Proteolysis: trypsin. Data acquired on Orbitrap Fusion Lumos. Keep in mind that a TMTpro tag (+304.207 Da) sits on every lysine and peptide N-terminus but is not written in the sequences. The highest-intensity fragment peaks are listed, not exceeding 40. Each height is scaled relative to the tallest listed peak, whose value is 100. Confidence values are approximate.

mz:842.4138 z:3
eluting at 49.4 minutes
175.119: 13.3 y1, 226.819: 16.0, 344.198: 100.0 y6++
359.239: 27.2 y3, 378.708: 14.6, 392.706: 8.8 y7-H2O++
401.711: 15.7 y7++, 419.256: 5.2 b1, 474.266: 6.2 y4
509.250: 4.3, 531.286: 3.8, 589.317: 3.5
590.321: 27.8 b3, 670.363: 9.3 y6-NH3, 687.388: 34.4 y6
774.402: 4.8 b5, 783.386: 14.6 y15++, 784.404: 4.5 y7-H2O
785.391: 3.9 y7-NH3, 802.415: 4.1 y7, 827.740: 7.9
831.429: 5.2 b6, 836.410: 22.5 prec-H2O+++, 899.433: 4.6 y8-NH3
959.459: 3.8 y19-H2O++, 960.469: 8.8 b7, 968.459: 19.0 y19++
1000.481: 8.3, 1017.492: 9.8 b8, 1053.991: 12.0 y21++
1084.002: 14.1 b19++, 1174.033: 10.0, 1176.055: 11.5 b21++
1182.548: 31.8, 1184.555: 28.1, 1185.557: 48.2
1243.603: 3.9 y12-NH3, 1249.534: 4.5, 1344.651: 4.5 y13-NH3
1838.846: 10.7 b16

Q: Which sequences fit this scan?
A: NGNPSGEGFTSGVTNN[Deamidated]GRDALR
Match confidence: very strong
Alternative assignments: n/a

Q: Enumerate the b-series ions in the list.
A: b1, b3, b5, b6, b7, b8, b16, b19 and b21.

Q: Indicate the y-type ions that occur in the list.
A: y1, y3, y4, y6, y7, y15, y19 and y21.

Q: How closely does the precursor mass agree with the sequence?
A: The computed m/z is 842.4148; the error is therefore -1.2 ppm.